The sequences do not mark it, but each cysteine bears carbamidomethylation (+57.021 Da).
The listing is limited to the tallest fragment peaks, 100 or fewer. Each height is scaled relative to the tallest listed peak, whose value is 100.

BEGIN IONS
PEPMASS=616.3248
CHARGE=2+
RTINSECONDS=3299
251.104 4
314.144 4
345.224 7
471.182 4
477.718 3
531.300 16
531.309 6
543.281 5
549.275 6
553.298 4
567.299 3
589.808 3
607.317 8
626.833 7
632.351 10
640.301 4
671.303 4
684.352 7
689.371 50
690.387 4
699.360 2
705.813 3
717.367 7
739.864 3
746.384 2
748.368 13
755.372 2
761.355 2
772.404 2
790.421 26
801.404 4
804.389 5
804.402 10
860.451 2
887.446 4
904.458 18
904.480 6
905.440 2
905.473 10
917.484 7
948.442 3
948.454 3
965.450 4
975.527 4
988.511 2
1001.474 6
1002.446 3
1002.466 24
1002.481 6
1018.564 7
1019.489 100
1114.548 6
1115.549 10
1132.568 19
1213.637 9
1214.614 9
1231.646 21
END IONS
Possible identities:
1. VIDNTGTWGIR: secure, 99%
Modified residues: none | Chemical formula: C54H86N16O17 | Mass error: -0.5 ppm | Matched intensity: 65% | Bonds covered: 8 of 10 | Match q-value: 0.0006 | Precursor neutral mass: 1230.635 Da | Order taken from the database: G9-R11
Fragment matches: 345.224 [y3] | 531.300 [y4] | 543.281 [b5] | 607.317 [precursor-H2O^2] | 632.351 [y5] | 689.371 [y6] | 772.404 [y7-H2O] | 790.421 [y7] | 887.446 [y8-NH3] | 904.458 [y8] | 1001.474 [y9-H2O] | 1002.466 [y9-NH3] | 1002.481 [y9-H2O 13C] | 1019.489 [y9] | 1114.548 [y10-H2O] | 1115.549 [y10-NH3] | 1132.568 [y10] | 1231.646 [precursor]
Probably mixed in: AGNAISGEWIGR (2+), giving 314.144 [b4] | 717.367 [y6] | 804.402 [y7] | 917.484 [y8]

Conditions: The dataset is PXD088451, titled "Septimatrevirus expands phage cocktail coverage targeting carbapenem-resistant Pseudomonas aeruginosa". Proteins were cut into peptides with trypsin. Acquisition was done on timsTOF HT.